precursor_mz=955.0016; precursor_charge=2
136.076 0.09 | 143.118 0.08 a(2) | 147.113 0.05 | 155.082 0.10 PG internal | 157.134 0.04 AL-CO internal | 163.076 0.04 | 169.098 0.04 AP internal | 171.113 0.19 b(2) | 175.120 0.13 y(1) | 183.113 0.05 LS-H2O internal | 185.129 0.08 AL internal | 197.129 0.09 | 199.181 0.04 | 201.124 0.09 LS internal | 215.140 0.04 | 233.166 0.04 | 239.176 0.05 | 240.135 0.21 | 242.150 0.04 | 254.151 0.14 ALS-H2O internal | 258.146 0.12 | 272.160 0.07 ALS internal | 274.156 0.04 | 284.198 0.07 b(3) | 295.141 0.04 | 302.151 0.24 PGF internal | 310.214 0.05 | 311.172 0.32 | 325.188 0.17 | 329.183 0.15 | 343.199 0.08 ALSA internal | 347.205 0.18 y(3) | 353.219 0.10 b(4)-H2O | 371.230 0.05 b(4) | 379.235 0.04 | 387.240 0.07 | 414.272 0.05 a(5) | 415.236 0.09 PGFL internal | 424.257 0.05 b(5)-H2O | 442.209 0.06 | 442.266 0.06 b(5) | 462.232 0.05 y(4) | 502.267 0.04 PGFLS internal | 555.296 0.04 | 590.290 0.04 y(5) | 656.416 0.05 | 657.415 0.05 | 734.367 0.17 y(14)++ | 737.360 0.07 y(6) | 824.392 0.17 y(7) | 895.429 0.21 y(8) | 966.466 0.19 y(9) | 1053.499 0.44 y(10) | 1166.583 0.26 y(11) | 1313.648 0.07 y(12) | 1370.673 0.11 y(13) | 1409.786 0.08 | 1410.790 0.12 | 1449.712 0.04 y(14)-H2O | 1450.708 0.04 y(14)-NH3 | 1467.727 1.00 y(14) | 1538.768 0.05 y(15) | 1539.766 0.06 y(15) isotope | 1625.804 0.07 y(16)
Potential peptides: {"VALSAPGFLSAASFQDTAR": "99%"}
Chemical formula: C85H133N23O27; Theoretical neutral mass: 1907.9741 Da; Backbone bonds with an ion: 16 of 18; Observed mass: 1907.989 Da

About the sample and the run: Groundwater filtered on 0.2 µm filters; phenol-chloroform protein extraction, SDS-PAGE, in-gel trypsin digestion; nanoLC-MS/MS on Q Exactive HF with TriVersa NanoMate chip coupling; search against metagenome-assembled genome proteins. Conditions of this sample: material: groundwater filter biomass (0.2 µm); setting: karstic carbonate rock aquifer groundwater; extract: phenol-chloroform protein extract, in-gel tryptic digest. Digestion of the proteins employed trypsin. Acquisition details: instrument Q Exactive HF, fragmentation HCD.